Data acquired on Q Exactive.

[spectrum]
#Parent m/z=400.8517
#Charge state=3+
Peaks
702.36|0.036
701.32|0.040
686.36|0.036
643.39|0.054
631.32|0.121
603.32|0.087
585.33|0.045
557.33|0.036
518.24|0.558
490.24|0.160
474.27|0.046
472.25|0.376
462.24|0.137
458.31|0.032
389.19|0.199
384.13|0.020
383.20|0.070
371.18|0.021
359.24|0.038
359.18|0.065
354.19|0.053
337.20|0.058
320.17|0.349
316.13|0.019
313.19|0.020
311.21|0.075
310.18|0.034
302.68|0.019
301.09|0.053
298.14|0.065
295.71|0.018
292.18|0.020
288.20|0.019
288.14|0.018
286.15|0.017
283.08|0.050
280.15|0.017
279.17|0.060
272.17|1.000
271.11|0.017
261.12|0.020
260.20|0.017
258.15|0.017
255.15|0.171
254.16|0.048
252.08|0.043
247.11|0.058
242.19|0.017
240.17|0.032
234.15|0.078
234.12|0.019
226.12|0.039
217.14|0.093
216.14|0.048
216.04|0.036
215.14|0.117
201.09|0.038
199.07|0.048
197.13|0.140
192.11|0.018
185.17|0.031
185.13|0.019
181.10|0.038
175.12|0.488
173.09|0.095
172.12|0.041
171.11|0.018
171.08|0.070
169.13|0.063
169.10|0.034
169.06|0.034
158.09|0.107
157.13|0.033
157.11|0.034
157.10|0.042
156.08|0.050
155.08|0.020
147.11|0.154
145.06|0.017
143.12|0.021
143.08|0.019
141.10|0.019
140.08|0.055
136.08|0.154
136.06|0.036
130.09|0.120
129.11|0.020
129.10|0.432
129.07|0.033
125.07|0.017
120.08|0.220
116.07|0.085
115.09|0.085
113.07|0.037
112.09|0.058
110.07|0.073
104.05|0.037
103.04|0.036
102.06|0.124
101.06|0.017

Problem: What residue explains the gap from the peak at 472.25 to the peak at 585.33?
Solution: The gap amounts to 113.08; the matching residue is leucine or isoleucine (L/I) at residue mass 113.08.

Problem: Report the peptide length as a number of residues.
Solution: Length: 9 residues.

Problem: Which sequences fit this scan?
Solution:
1. RYS[+79.9663]ELAEPR 0.99

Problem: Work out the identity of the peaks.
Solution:
* 175.12 = y1
* 272.17 = y2
* 472.25 = y4
* 585.33 = y5
* 320.17 = b2
* 157.11 = y1-18
* 158.09 = y1-17
* 254.16 = y2-18
* 255.15 = y2-17
* 383.20 = y3-18
* 192.11 = y3-18(2+)
* 389.19 = b3-98
* 518.24 = b4-98
* 631.32 = b5-98
* 702.36 = b6-98
* 129.11 = a1
* 292.18 = a2
* 157.13 = internal-LA-28
* 173.09 = internal-AE-28
* 185.13 = internal-LA
* 201.09 = internal-AE
* 298.14 = internal-AEP
* 102.06 = imm. E
* 112.09 = imm. R-17
* 136.08 = imm. Y

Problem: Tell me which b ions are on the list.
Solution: b2.

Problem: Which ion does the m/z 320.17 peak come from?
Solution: The ion b2 gives the peak at m/z 320.17; it corresponds to the first 2 residues (RY), charge 1+.

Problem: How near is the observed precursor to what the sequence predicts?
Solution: Theoretical m/z = 400.8518, thus error = -0.3 ppm.

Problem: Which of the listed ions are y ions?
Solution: y1, y2, y4 and y5.